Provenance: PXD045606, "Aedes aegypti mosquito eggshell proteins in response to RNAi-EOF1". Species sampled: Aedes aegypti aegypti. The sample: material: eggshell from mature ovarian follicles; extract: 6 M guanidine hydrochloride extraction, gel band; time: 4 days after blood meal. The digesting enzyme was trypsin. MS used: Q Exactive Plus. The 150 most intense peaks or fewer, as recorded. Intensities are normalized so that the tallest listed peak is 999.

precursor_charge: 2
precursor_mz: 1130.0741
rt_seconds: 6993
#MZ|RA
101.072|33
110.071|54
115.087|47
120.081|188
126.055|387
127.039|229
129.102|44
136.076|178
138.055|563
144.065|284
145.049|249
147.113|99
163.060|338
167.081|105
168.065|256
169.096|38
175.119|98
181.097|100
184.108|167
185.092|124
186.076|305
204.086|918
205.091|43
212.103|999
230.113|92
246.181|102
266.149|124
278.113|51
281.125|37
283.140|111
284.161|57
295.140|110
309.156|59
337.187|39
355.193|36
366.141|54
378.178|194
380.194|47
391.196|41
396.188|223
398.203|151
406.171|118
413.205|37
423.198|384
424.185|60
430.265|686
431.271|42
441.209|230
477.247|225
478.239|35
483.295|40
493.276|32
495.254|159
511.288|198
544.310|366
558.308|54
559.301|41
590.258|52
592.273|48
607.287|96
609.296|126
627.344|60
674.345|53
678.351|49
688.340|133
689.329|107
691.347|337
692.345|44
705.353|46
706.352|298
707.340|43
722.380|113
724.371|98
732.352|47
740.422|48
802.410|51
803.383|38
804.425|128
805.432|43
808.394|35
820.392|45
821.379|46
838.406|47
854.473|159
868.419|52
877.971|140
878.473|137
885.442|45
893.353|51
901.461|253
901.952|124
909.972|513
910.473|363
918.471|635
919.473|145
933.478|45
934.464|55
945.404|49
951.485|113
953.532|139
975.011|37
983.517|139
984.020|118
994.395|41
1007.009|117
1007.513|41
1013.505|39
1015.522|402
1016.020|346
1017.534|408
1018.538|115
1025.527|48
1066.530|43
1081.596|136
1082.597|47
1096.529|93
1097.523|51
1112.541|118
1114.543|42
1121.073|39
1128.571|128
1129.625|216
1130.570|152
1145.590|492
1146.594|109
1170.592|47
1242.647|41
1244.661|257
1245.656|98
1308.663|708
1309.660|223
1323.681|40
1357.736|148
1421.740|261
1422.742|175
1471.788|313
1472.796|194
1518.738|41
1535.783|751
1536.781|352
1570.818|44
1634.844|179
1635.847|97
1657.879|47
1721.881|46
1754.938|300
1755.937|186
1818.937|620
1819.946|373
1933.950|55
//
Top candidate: AGTPNPSVNLYQVNLM[Oxidation]NPSVK [very strong, 99%]
PTMs: oxidation on M16; Molecular formula: C98H159N27O32S; Precursor mass error: -1.3 ppm; Backbone bonds with an ion: 16 of 20; Measured neutral mass: 2258.134 Da
Peaks accounted for:
mz,ion
212.103,b3-H2O
1535.783,y13
1308.663,y11
430.265,y4
918.471,y8
1818.937,y16
909.972,y16²⁺
1145.590,y10
1017.534,y9
1015.522,y18²⁺
423.198,b5-H2O
1819.946,y16 isotope
544.310,y5
910.473,y16²⁺ isotope
1536.781,y13 isotope
1016.020,y18²⁺ isotope
691.347,y6
1471.788,y13-CH4SO
1754.938,y16-CH4SO
706.352,b8-H2O
1421.740,y12
1244.661,y11-CH4SO
901.461,y16-NH3²⁺
441.209,b5
1309.660,y11 isotope
396.188,internal PNPS
511.288,internal PSVNL
1472.796,y13-CH4SO isotope
1755.937,y16-CH4SO isotope
1634.844,y14
136.076,immonium Y
1422.742,y12 isotope
854.473,y8-CH4SO
495.254,internal PNPSV
398.203,internal NPSV
1357.736,y12-CH4SO
919.473,y8 isotope
877.971,y16-CH4SO²⁺
983.517,y18-CH4SO²⁺
878.473,y16-CH4SO²⁺ isotope
1081.596,y10-CH4SO
804.425,y7
609.296,internal PNPSVN
266.149,internal PSV-H2O
185.092,internal PS
984.020,y18-CH4SO²⁺ isotope
1007.009,y18-NH3²⁺
1018.538,y9 isotope
951.485,b10
1146.594,y10 isotope
167.081,internal PS-H2O
246.181,y2
147.113,y1
724.371,b8
1245.656,y11-CH4SO isotope
1635.847,y14 isotope
607.287,b7-H2O
1096.529,b11-H2O
230.113,b3
424.185,b5-NH3
627.344,y6-CH4SO
309.156,b4-H2O
284.161,internal PSV
934.464,b10-NH3
674.345,internal PSVNLY
1097.523,b11-H2O isotope
1082.597,y10-CH4SO isotope
1657.879,y15-CH4SO
838.406,b9
821.379,b9-NH3
1721.881,y15
933.478,b10-H2O
820.392,b9-H2O
692.345,y6 isotope
129.102,y1-H2O
707.340,b8-NH3
805.432,y7 isotope
431.271,y4 isotope
1114.543,b11
391.196,internal NLY
1007.513,y18-NH3²⁺ isotope
1323.681,b13-H2O
1121.073,prec-H2O²⁺
101.072,a2